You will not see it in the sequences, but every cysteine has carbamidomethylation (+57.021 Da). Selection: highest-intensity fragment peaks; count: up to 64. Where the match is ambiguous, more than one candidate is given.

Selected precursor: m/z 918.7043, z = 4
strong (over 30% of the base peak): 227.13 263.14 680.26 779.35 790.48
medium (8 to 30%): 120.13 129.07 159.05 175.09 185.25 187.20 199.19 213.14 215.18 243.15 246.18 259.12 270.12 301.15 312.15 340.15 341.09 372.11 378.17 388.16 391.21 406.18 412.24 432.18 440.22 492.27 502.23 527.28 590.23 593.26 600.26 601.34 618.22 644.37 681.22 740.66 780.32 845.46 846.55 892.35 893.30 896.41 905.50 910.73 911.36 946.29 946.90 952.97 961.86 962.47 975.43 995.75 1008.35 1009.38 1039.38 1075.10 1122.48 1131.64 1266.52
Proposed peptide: TLGCWPLTGAVESHAQTLPEIIEEM[+15.9949]LVSTTSER (99%)
Mods: oxidation on M25
Theoretical neutral mass: 3670.7859 Da
Precursor error: +0.6 ppm
Cleavages seen: 15 of 32
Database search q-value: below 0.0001
Interpreted peaks:
Imm-W 159.05
y1 175.09
b2 215.18
y3 391.21
b4 432.18
y4 492.27
a5 590.23
y5 593.26
b5-H2O 600.26
b5 618.22
y6 680.26
y6 13C 681.22
y7 779.35
y7 13C 780.32
y21-H2O+++ or b15++ 790.48
y8 892.35
y8 13C 893.30
b17-H2O++ or y24+++ 896.41
b17++ 905.50
b18-H2O++ 952.97
b18++ 961.86
y9 1039.38
b20++ 1075.10
b21++ 1131.64

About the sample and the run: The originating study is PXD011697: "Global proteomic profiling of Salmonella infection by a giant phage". Species sampled: Salmonella phage SPN3US. Conditions of this sample: material: cells; medium: M9CA medium with glucose. Proteolysis: trypsin. Tandem mass spectra were obtained on Orbitrap Fusion Lumos. Low-resolution MS/MS; allow 0.5 m/z on fragment masses.